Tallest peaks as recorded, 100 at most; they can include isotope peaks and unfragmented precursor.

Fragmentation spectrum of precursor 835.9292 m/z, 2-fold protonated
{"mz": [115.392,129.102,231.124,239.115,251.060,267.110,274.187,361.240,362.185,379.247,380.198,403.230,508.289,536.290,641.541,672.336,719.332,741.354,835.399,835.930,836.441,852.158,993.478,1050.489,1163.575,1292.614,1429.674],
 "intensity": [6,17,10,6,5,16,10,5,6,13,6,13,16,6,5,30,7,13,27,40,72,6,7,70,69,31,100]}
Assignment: IKHEIGSAYPGDEVR
Posterior probability: 0.99
Alternative assignments: -
Precursor error: +0.9 ppm; Explained intensity: 69%
Peak identities: 239.115 internal HE-CO, 267.110 internal HE, 274.187 y2, 361.240 b3-H2O, 379.247 b3, 403.230 y3, 508.289 b4, 672.336 y6, 835.930 precursor²⁺, 993.478 y9, 1050.489 y10, 1163.575 y11, 1292.614 y12, 1429.674 y13

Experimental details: The origin of the sample is Enterobacter cloacae. Recorded for this sample: strain: ATCC 23355; material: cell lysate; extract: streptavidin enrichment of click-labelled proteins. For digestion, trypsin was used. The spectra were recorded on Q Exactive Plus. Fragments with a clear isotope pattern were recalculated as singly charged ions.